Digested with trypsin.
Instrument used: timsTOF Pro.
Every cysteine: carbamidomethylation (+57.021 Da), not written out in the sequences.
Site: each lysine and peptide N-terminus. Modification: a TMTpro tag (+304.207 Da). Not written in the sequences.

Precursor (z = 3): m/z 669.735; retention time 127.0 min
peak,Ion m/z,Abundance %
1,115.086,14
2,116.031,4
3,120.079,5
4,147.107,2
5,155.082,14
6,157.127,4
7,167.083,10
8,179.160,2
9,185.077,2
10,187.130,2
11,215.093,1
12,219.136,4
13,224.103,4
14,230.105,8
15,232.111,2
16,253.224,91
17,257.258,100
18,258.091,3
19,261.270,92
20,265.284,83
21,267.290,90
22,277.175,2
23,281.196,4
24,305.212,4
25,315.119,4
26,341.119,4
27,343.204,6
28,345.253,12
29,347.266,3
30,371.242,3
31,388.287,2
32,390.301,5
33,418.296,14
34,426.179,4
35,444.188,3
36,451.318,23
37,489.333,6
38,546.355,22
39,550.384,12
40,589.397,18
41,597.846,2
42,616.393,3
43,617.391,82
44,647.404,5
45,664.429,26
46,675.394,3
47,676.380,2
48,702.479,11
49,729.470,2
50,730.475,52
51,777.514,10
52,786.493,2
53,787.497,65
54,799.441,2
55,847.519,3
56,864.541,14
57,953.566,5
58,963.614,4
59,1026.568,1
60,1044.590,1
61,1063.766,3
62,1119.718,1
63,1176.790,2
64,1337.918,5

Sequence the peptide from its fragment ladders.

With m/z 669.735 and charge 3+, the precursor has a neutral mass of 2006.183 Da.

y fragments, read from the C-terminus, starting with one water and one proton (19.018):
y1 451.318: +432.300 = K(+304.21)
y2 550.384: +99.066 = V
y3 664.429: +114.045 = N
y4 777.514: +113.085 = L/I
y5 864.541: +87.027 = S
y6 963.614: +99.073 = V
Taking the last y ion from MH+ leaves 1043.58 = a gap, not read here

b ladder (N-terminus first), start = proton (1.007):
b1 418.296: +417.289 = L/I with the terminal +304.21
b2 489.333: +71.037 = A
b3 546.355: +57.022 = G
b4 617.391: +71.036 = A
b5 730.475: +113.084 = L/I
b6 787.497: +57.022 = G

The complement of y 963.614 lies 257.09 from b 787.497: a gap (could be C(+57.02) + P, or E + Q, in either order)

So far the sequence reads LAGALG(257.09 Da)VSLNVK, with masses in place of the unread parts. I and L are not distinguished.

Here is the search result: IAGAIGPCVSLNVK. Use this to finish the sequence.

257.09: PC(+57.02), 257.083 by calculation
Calculated mass 2006.184 Da; observed 2006.183 Da.

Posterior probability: 99%
Ion assignments: y1+ 451.318 | y2+ 550.384 | y3+ 664.429 | y4+ 777.514 | y5+ 864.541 | y6+ 963.614 | b1+ 418.296 | b2+ 489.333 | b3+ 546.355 | b4+ 617.391 | b5+ 730.475 | b6+ 787.497 | y3-NH3+ 647.404 | y5-NH3+ 847.519 | b8-H2O+ 1026.568 | a1+ 390.301 | a4+ 589.397 | a5+ 702.479 | internal PCVS 444.188 | whole tag 305.212